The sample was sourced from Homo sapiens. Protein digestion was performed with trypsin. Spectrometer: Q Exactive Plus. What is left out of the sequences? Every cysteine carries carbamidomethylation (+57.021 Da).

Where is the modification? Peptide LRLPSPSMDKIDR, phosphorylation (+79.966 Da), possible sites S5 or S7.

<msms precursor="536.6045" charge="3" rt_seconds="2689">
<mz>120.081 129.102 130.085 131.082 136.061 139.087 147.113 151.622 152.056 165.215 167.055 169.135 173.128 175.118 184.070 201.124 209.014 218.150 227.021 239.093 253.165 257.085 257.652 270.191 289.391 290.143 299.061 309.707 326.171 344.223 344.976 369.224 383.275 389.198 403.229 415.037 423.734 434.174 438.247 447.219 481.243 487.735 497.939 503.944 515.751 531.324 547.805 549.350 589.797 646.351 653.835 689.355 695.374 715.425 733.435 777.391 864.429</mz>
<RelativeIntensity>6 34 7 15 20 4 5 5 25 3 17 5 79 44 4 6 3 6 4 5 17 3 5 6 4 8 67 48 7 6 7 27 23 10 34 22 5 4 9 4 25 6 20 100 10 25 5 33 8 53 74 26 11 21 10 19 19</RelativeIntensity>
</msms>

The modification is assigned to S5: LRLPS[+79.9663]PSMDKIDR. y8^2 at 481.243 and y7 at 864.429 can be matched with the modification on S5, but not with it on S7.

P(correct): 99%
Peak labels: {"y1": 175.118, "b2-NH3": 253.165, "y4-NH3^2": 257.652, "b2": 270.191, "y2": 290.143, "b3": 383.275, "y6^2": 389.198, "y3": 403.229, "y8^2": 481.243, "prec-H3PO4^3": 503.944, "y9-H3PO4^2": 515.751, "y4": 531.324, "b5-H3PO4": 549.350, "y5": 646.351, "b7-H3PO4": 733.435, "y6": 777.391, "y7": 864.429}